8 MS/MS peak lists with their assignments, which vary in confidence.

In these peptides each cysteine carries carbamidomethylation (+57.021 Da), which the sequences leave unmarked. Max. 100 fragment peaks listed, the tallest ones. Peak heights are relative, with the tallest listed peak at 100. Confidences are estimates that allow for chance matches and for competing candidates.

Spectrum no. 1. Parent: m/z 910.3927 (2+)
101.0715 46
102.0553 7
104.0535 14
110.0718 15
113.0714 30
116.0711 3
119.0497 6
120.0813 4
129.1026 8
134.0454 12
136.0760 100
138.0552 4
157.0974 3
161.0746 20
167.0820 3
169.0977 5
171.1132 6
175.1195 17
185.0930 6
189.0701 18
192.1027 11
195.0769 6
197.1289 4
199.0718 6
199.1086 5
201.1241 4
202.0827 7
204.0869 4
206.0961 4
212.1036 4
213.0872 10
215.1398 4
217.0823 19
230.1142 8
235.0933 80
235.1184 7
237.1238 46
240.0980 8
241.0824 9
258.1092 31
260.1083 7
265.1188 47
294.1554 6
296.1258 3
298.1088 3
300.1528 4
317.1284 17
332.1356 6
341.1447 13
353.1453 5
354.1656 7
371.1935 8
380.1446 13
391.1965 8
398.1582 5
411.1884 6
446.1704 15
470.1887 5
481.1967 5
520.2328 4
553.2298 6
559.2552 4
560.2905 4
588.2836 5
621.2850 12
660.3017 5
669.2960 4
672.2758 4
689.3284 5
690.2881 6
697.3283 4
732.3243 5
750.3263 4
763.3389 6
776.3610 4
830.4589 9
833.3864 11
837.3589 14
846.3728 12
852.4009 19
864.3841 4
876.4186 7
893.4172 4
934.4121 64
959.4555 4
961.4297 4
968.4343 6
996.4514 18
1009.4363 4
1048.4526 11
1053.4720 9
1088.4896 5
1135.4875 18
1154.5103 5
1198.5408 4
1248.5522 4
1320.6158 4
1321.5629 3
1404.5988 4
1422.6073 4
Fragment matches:
  101.0715 imm(Q)
  102.0553 imm(E)
  104.0535 imm(M)
  110.0718 imm(H)
  134.0454 y1+
  136.0760 imm(Y)
  161.0746 a2+
  189.0701 b2+
  217.0823 y2-H2O+
  235.0933 y2+
  294.1554 GVH internal
  317.1284 b3+
  341.1447 PDQ internal
  371.1935 QEL internal
  380.1446 y3-H2O+
  398.1582 y3+
  446.1704 b4+
  470.1887 PDQE internal
  481.1967 y4-H2O+
  553.2298 y9++
  559.2552 b5+
  697.3283 b7-H2O+
  852.4009 b8+
  1321.5629 b12+
  1404.5988 b13-H2O+
Ranked matches: {"GMQELGVHPDQETYTD": "99%"}

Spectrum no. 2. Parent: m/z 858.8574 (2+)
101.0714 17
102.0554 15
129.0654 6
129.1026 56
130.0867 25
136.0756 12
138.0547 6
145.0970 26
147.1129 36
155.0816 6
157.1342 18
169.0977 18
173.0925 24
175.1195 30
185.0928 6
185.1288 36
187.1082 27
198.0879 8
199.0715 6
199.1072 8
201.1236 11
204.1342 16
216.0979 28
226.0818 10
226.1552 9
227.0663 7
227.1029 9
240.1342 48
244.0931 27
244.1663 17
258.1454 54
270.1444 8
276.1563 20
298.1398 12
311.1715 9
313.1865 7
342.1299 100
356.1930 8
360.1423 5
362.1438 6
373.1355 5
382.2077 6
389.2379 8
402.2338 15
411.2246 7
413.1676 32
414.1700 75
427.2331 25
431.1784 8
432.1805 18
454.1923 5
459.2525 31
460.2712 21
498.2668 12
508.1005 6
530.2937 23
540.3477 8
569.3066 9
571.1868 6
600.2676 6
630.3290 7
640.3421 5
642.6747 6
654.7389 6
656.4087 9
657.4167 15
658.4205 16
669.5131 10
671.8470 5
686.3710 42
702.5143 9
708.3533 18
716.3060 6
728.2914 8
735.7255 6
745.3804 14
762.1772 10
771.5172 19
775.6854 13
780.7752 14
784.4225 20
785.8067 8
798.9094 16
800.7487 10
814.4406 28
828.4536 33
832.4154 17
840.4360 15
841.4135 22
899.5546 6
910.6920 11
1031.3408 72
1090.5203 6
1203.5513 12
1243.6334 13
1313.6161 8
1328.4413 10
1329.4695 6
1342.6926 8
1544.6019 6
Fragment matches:
  102.0554 imm(E)
  129.1026 y1-H2O+
  130.0867 y1-NH3+
  145.0970 a2+
  147.1129 y1+
  155.0816 b2-H2O+
  173.0925 b2+
  258.1454 y2-H2O+
  276.1563 y2+
  298.1398 PEA internal
  342.1299 EDP internal
  389.2379 y3+
  411.2246 PEAL internal
  413.1676 DPEA internal
  460.2712 y4+
  571.1868 b6+
  686.3710 y6+
  1031.3408 b10+
  1544.6019 y14+
Ranked matches: {"TASSSDSEEDPEALEK + a sodium ion in place of a proton (+21.982 Da) (site open)": "40%", "something unlisted": "60%"}

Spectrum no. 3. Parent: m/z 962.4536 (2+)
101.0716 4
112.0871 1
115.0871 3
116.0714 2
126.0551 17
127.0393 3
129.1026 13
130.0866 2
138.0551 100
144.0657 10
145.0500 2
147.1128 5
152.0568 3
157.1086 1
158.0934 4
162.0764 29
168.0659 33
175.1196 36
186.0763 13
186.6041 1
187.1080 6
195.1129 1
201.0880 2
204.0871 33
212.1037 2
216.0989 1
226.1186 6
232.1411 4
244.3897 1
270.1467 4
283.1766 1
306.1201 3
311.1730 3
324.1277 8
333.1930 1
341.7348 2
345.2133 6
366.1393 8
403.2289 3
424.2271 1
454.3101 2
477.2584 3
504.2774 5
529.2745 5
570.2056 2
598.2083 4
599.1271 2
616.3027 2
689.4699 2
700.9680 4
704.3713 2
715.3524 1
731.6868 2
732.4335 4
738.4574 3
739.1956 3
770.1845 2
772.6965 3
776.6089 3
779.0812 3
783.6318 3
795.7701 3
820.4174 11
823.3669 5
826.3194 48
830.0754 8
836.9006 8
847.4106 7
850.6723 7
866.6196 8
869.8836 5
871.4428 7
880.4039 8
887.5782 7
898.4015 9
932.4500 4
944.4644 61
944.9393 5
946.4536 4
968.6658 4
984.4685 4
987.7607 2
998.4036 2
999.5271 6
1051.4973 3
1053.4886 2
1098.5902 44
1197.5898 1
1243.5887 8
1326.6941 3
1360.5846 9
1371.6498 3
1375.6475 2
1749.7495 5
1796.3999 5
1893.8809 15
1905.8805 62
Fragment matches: nothing assigned
Ranked matches: unknown

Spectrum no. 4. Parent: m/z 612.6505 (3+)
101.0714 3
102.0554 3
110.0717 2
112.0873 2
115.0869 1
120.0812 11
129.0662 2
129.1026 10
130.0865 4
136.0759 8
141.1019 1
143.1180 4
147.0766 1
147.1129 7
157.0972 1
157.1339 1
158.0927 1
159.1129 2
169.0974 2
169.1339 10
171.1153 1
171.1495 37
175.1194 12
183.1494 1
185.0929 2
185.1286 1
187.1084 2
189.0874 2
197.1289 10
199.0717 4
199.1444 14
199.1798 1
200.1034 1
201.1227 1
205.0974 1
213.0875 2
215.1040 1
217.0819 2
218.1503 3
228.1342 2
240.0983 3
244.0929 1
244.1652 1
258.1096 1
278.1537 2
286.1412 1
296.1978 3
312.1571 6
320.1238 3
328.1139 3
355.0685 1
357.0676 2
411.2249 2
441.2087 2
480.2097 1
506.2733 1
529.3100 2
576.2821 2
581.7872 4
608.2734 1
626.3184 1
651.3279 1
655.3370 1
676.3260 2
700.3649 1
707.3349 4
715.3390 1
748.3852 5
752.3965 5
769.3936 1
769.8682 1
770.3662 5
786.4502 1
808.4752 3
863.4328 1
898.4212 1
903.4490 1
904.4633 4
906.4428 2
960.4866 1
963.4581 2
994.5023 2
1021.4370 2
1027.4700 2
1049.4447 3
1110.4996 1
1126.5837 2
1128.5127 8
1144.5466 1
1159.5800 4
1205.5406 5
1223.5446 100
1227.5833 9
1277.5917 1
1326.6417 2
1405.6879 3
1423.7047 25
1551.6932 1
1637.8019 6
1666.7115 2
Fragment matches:
  101.0714 imm(Q)
  129.1026 y1-H2O+
  130.0865 y1-NH3+
  147.1129 y1+
  171.1495 a2+
  199.1444 b2+
  201.1227 y2-NH3+
  218.1503 y2+
  286.1412 PST internal
  296.1978 PVV internal
  312.1571 VDP internal
  411.2249 VVDP internal
  480.2097 VTE[Cation:Na]Q internal
  651.3279 y7+
  676.3260 PVVTE[Cation:Na]Q internal
  748.3852 y8+
  769.8682 y15++
  1027.4700 y10+
  1110.4996 y11-H2O+
  1128.5127 y11+
  1227.5833 y12+
  1326.6417 y13+
  1405.6879 y14-H2O+
  1423.7047 y14+
  1637.8019 y16+
Ranked matches: {"VVVDPVVTEQPSTSSAAK + a sodium ion in place of a proton (+21.982 Da) (site open)": "90%"}

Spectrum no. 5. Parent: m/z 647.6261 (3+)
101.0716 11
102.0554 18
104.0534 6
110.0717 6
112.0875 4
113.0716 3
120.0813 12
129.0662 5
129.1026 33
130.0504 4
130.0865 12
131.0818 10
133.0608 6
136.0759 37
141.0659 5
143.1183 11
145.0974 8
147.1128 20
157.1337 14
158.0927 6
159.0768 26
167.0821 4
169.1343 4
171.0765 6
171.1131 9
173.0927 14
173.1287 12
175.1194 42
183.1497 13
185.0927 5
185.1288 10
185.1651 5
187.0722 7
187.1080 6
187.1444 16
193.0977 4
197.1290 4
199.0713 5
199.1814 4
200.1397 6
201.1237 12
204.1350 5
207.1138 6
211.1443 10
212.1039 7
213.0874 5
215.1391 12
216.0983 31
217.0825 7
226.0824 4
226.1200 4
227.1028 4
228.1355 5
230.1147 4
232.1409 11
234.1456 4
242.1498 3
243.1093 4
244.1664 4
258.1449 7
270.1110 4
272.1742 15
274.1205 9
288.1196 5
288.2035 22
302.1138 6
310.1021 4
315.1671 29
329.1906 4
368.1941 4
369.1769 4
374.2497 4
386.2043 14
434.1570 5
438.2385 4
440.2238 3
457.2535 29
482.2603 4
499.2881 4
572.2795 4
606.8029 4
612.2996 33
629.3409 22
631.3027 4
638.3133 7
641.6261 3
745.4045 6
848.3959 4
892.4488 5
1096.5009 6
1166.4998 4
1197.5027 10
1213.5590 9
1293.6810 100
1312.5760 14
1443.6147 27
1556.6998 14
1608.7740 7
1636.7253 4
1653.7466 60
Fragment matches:
  101.0716 imm(Q)
  102.0554 imm(E)
  104.0534 imm(M)
  112.0875 imm(R-NH3)
  131.0818 a2+
  141.0659 b2-H2O+
  158.0927 y1-NH3+
  159.0768 b2+
  175.1194 y1+
  270.1110 b3-H2O+
  272.1742 y2+
  288.1196 b3+
  315.1671 SNI internal
  329.1906 y3+
  440.2238 y4-NH3+
  457.2535 y4+
  641.6261 p-H2O+++
  1096.5009 y10+
  1312.5760 y12+
  1443.6147 y13+
  1556.6998 y14+
  1636.7253 y15-NH3+
  1653.7466 y15+
Ranked matches: {"TGEPLMSESTSNIDQGPR plus a sodium ion in place of a proton (+21.982 Da), site not determined": "90%"}

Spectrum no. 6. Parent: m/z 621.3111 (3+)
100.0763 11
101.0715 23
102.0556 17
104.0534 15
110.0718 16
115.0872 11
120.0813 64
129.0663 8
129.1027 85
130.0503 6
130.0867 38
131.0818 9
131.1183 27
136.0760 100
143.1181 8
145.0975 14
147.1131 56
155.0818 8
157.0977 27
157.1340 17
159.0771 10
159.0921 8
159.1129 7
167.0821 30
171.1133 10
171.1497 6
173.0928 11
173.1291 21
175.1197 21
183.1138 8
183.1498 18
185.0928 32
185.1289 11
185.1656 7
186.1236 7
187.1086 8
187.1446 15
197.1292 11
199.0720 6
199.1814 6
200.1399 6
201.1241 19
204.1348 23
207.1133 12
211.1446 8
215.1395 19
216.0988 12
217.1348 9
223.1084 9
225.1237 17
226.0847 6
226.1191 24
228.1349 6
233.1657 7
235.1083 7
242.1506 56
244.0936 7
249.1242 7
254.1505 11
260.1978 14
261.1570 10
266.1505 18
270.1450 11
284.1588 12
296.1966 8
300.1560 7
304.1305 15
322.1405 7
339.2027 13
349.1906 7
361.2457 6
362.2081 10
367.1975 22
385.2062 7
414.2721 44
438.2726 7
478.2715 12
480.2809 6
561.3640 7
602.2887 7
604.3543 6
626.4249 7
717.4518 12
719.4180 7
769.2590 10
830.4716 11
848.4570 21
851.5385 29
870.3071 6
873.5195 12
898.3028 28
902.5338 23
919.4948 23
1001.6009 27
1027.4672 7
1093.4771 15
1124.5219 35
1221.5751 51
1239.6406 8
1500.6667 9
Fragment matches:
  101.0715 imm(Q)
  102.0556 imm(E)
  129.1027 y1-H2O+
  130.0867 y1-NH3+
  145.0975 a2+
  147.1131 y1+
  155.0818 b2-H2O+
  159.1129 y3++
  173.0928 b2+
  186.1236 y2-H2O+
  187.1086 y2-NH3+
  204.1348 y2+
  414.2721 y4+
  626.4249 y6+
  769.2590 b7+
  851.5385 y8+
  870.3071 a8+
  898.3028 b8+
Ranked matches: {"ATNESEDEIPQLVPIGK and a sodium ion in place of a proton (+21.982 Da), position not fixed by the fragments": "90%"}

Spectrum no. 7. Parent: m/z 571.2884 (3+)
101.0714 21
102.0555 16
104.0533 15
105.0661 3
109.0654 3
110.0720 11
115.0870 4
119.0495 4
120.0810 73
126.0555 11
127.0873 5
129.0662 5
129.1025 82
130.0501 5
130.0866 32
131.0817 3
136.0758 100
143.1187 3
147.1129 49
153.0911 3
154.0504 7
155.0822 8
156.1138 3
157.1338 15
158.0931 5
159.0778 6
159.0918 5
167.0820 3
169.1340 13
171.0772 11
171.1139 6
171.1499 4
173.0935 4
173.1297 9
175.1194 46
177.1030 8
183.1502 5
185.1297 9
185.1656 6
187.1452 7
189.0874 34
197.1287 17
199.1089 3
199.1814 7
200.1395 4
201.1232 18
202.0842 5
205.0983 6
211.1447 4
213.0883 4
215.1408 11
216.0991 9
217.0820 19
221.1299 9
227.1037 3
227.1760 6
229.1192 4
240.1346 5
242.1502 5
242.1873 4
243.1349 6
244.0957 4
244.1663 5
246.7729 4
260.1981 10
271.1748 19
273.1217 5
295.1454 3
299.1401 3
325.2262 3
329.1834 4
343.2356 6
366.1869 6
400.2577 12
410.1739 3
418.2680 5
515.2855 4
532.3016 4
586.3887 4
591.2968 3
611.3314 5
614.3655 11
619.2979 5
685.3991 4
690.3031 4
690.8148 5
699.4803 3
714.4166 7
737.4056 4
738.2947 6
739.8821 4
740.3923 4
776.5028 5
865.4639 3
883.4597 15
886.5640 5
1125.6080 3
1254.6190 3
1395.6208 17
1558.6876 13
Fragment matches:
  101.0714 imm(Q)
  102.0555 imm(E)
  120.0810 imm(F)
  129.1025 y1-H2O+
  130.0866 y1-NH3+
  147.1129 y1+
  189.0874 a2+
  217.0820 b2+
  325.2262 y3-H2O+
  343.2356 y3+
  400.2577 y4+
  714.4166 y7+
  738.2947 b6+
  739.8821 y13-NH3++
  1125.6080 y10+
  1254.6190 y11+
Ranked matches: {"SEQLEELFSQVGPVK and a sodium ion in place of a proton (+21.982 Da), position not fixed by the fragments": "90%"}

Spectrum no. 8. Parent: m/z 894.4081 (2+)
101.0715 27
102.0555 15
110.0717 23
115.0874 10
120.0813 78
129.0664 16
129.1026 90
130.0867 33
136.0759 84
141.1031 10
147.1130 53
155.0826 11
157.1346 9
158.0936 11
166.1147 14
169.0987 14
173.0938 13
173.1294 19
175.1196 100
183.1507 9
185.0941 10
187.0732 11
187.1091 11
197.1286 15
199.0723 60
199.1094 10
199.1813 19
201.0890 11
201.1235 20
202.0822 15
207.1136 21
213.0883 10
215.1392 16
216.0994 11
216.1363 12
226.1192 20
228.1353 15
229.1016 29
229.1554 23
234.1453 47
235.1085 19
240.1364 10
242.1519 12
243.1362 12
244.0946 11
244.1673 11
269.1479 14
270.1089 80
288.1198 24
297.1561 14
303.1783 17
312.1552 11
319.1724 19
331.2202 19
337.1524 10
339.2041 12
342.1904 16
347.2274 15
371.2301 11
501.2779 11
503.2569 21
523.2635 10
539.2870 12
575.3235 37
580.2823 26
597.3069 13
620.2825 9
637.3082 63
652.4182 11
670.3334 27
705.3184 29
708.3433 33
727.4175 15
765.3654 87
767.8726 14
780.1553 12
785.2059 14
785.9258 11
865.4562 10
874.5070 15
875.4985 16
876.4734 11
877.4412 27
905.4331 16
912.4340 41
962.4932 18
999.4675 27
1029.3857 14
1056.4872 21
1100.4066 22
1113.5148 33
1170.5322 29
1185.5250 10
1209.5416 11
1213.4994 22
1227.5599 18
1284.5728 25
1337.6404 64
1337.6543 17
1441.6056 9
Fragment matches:
  102.0555 imm(E)
  129.1026 y1-H2O+
  130.0867 y1-NH3+
  136.0759 imm(Y)
  147.1130 y1+
  199.0723 b2-H2O+
  216.1363 y2-H2O+
  234.1453 y2+
  270.1089 b3-H2O+
  288.1198 b3+
  347.2274 y3+
  575.3235 y5+
  1029.3857 b9+
  1100.4066 b10+
  1213.4994 b11+
  1337.6404 y12+
  1441.6056 b13+
Ranked matches: {"DTAYPETNDAIPMISK + a sodium ion in place of a proton (+21.982 Da) (site open)": "90%"}

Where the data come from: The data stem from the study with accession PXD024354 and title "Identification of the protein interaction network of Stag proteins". This sample is of Homo sapiens origin. The study maps chromatin-bound STAG1 (SA1) interaction partners in HCT116 cells with and without acute auxin-induced RAD21 (cohesin) degradation. SA1 immunoprecipitations from untreated, auxin-treated, control siRNA and SA1 siRNA cells, plus IgG mock pulldowns, were compared by label-free quantification in three biological replicates. The peptides result from digestion with trypsin. The mass spectrometer was Q Exactive. The software merged each recognised isotope cluster into one peak at charge 1.